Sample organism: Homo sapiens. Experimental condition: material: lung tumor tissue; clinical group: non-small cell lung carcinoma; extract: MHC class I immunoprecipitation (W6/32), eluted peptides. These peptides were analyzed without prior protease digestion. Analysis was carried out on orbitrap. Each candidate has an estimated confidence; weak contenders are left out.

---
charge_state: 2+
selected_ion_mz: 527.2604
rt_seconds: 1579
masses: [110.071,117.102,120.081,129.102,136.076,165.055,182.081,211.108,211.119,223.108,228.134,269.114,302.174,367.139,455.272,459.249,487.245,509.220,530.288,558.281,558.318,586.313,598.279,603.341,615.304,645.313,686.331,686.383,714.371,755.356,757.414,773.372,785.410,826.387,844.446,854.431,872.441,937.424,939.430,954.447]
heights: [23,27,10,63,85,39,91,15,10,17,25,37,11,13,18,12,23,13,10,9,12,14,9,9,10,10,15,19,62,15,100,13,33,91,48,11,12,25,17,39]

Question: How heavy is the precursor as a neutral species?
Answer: 1052.506 Da; that is (m/z − 1.00728) times 2.

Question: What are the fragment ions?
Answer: a7 at 757.414; y1 at 182.081; y7 at 826.387; immonium Y at 136.076; b6 at 714.371; a8 at 844.446; y8 at 954.447; y2 at 269.114; b7 at 785.410; y8-NH3 at 937.424; b2 at 228.134; internal-QARM at 487.245; b4 at 455.272; y6 at 755.356; b2-NH3 at 211.108; b5 at 586.313; a5 at 558.318; b8 at 872.441; b8-H2O at 854.431

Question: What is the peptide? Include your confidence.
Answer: VQARMQASY
Est. probability: 99%

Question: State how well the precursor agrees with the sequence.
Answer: Referenced to the computed m/z of 527.2609, the error is -1.0 ppm.

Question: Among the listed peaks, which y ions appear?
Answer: y1, y2, y6, y7 and y8.

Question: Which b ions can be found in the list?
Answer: b2, b4, b5, b6, b7 and b8.

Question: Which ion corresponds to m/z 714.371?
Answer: What appears at m/z 714.371 is b6, namely the first 6 residues (VQARMQ), charge 1+.